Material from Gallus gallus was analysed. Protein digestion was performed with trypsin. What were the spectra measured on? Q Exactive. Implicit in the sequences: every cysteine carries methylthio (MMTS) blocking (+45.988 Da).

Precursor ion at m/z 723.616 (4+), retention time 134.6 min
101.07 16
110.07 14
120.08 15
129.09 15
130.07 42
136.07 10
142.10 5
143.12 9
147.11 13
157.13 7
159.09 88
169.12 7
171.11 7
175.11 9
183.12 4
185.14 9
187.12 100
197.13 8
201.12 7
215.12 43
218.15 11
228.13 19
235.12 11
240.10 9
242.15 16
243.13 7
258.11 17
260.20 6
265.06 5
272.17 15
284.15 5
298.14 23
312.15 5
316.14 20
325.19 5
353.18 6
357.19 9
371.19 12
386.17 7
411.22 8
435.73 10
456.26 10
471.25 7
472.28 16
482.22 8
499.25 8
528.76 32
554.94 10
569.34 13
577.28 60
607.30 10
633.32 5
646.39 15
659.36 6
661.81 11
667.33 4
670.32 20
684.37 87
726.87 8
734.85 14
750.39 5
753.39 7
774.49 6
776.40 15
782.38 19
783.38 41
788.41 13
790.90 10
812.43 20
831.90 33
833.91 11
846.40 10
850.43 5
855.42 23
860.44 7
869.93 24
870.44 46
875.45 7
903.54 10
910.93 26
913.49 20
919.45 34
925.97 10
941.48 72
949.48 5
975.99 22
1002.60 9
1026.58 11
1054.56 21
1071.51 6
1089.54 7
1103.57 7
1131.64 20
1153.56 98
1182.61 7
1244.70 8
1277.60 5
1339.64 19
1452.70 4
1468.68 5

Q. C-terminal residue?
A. That is arginine (R).

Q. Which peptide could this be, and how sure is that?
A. RAEVLDWALQEQLWPHMEQMKPR
How sure: almost certain
Other candidates: none in contention

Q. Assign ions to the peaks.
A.
m/z 1153.56: y9
m/z 159.09: imm. W
m/z 684.37: b6
m/z 941.48: b8
m/z 577.28: y9++
m/z 870.44: b7
m/z 919.45: y7
m/z 528.76: y8++
m/z 910.93: y14-NH3++
m/z 855.42: y13++
m/z 975.99: y15++
m/z 1054.56: b9
m/z 913.49: a8
m/z 670.32: y10++
m/z 1339.64: y10
m/z 782.38: y12-NH3++
m/z 258.11: internal QE
m/z 101.07: imm. Q
m/z 242.15: internal LQ
m/z 272.17: y2
m/z 110.07: imm. H
m/z 569.34: b5
m/z 788.41: y6
m/z 371.19: internal LQE
m/z 661.81: y10-NH3++
m/z 235.12: internal PH
m/z 456.26: b4
m/z 846.40: y13-H2O++
m/z 790.90: y12++
m/z 435.73: b7++
m/z 357.19: b3
m/z 726.87: y11++
m/z 499.25: internal LQEQ
m/z 471.25: b8++
m/z 386.17: internal QEQ
m/z 353.18: internal LQE-H2O
m/z 659.36: y5

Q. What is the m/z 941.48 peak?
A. The ion observed at m/z 941.48 is b8. It represents the first 8 residues (RAEVLDWA), charge 1+.